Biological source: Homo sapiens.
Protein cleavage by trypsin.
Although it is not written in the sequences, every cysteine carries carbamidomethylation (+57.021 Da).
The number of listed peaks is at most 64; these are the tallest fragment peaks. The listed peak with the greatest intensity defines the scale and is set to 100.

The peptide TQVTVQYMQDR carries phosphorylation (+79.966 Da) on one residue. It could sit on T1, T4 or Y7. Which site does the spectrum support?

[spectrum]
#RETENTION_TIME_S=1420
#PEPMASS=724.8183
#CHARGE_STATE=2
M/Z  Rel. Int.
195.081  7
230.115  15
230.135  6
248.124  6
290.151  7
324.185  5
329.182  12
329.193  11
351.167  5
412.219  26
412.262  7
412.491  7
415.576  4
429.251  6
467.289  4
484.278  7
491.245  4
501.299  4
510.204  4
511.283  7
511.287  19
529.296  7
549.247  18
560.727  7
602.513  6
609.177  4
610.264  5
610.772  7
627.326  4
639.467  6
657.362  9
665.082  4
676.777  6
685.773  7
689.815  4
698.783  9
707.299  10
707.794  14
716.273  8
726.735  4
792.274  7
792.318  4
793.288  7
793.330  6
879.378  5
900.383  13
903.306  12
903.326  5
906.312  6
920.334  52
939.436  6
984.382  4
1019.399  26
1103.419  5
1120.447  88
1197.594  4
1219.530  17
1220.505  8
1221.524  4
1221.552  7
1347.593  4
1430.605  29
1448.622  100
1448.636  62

A fit to b6 at 657.362, y6 at 920.334 and y7 at 1019.399 is obtained with Y7 and not with T4. The signal assigned to y6 at 920.334, y7 at 1019.399 and y8 at 1120.447 is compatible with Y7 and not with T1. It is on Y7, making the peptide TQVTVQY[Phospho]MQDR.

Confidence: very strong, 99%
Peak identities: 1448.622: prec | 1120.447: y8 | 920.334: y6 | 412.219: b4-H2O | 1019.399: y7 | 511.287: b5-H2O | 549.247: y4 | 1219.530: y9 | 230.115: b2 | 900.383: b7 | 903.306: y6-NH3 | 329.182: b3 | 657.362: b6 | 529.296: b5 | 290.151: y2 | 792.274: y5 | 560.727: y8^2+ | 610.772: y9^2+ M+1 | 610.264: y9^2+ | 1103.419: y8-NH3 | 510.204: y7^2+ | 1347.593: y10